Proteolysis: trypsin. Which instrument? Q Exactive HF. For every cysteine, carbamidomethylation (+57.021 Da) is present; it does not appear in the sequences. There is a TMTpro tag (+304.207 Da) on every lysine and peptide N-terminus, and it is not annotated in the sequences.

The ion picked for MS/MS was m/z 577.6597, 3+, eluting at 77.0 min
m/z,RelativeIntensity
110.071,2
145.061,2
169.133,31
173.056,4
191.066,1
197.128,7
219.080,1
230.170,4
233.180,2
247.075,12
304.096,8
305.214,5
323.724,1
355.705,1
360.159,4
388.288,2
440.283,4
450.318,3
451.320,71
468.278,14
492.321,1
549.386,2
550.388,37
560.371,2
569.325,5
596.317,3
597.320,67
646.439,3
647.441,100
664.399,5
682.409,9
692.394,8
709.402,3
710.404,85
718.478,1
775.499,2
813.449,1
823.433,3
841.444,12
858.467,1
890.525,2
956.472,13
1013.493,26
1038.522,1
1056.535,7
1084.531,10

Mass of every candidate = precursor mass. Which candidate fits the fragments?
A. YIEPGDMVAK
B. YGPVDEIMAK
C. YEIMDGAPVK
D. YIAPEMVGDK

C, sequence YEIMDGAPVK. Counting the matched b and y ions gives 3 for A, 2 for B, 13 for C and 2 for D.

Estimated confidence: 99%
Marked peaks: y1 451.320; y2 550.388; y3 647.441; y4 718.478; y5 775.499; y6 890.525; b1 468.278; b2 597.320; b3 710.404; b4 841.444; b5 956.472; b6 1013.493; b7 1084.531; b3-H2O 692.394; b4-H2O 823.433; a1 440.283; a2 569.325; a3 682.409; a4 813.449; a7 1056.535; DG-CO internal 145.061; PV-CO internal 169.133; DG internal 173.056; PV internal 197.128; MD-CO internal 219.080; MD internal 247.075; MDG internal 304.096; IMD internal 360.159; tag ion 305.214